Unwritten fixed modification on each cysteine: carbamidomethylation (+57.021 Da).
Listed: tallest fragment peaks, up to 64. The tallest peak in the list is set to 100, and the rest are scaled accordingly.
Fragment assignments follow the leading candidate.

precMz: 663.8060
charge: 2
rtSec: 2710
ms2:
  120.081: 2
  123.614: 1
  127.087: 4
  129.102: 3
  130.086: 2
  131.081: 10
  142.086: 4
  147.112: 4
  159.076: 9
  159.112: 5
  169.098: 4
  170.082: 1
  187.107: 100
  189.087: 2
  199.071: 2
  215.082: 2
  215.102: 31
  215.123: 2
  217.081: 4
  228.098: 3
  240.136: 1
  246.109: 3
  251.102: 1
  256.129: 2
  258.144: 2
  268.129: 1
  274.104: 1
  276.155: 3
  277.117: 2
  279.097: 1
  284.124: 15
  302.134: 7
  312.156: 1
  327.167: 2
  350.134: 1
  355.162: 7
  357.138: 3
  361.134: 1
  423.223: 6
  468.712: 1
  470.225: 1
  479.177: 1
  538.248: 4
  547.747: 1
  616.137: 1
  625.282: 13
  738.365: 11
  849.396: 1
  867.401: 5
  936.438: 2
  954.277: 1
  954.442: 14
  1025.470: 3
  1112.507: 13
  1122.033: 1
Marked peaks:
m/z 187.11: a2
m/z 215.10: b2
m/z 284.12: b3-18
m/z 954.44: y8
m/z 625.28: y5
m/z 1112.51: y10
m/z 738.37: y6
m/z 131.08: int(SA-28)
m/z 159.08: int(SA)
m/z 355.16: b4-18
m/z 302.13: b3
m/z 423.22: y3
m/z 867.40: y7
m/z 147.11: y1
m/z 217.08: int(SE)
m/z 538.25: y4
m/z 276.16: y2
m/z 129.10: y1-18
m/z 246.11: int(SAS)
m/z 228.10: int(SAS-18)
m/z 1025.47: y9
m/z 258.14: y2-18
m/z 189.09: int(SE-28)
m/z 199.07: int(SE-18)
m/z 130.09: y1-17
m/z 936.44: y8-18
m/z 277.12: int(FE)
m/z 120.08: F immonium
m/z 849.40: y7-18
m/z 350.13: int(SDF)
m/z 479.18: int(SDFE)
m/z 547.75: y10-18^2
First choice: DVSASEISDFEK, probability 99%
Monoisotopic mass: 1325.5987 Da
Error: -0.9 ppm
Bonds covered: 10 of 11
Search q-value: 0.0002
Stretches of unproven order: D1-V2

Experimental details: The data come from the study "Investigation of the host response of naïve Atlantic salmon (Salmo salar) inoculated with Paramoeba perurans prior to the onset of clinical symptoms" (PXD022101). The origin of the sample is Salmo salar. Conditions of this sample: material: blood serum. Protein digestion was performed with trypsin. Run on Q Exactive, fragmented with HCD.